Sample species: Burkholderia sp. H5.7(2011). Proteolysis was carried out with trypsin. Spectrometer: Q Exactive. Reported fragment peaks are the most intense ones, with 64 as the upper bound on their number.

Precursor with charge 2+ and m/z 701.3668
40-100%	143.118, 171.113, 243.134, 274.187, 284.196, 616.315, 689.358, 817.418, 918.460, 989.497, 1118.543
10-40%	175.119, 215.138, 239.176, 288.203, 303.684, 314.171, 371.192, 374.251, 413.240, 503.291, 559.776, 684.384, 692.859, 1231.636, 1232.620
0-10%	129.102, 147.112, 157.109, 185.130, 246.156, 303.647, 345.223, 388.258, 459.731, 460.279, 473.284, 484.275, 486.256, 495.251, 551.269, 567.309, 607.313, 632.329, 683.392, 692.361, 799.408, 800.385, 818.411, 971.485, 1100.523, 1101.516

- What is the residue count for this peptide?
  13 amino acid residues.

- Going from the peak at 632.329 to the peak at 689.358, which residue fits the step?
  Here the gap is 57.029, a match for glycine (G) with its residue mass of 57.021.

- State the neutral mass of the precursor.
  The neutral mass is 1400.719 Da, from (m/z − 1.00728) × 2.

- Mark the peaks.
  y(1) 147.112 | y(3) 374.251 | y(4) 503.291 | y(5) 632.329 | y(6) 689.358 | y(7) 817.418 | y(8) 918.460 | y(8)^2 459.731 | y(9) 989.497 | y(9)^2 495.251 | y(10) 1118.543 | y(10)^2 559.776 | y(11) 1231.636 | y(11)^2 616.315 | b(2) 171.113 | b(3) 284.196 | b(4) 413.240 | b(5) 484.275 | y(1)-H2O 129.102 | y(7)-H2O 799.408 | y(7)-NH3 800.385 | y(9)-H2O 971.485 | y(9)-H2O^2 486.256 | y(10)-H2O 1100.523 | y(10)-NH3 1101.516 | y(10)-NH3^2 551.269 | y(11)-H2O^2 607.313 | b(6)-H2O 567.309 | a(2) 143.118 | precursor-H2O^2 692.361 | precursor-NH3^2 692.859 | internal-IE-CO 215.138 | internal-IE 243.134 | internal-IEA 314.171

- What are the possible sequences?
    AVIEATQGEERAK 0.99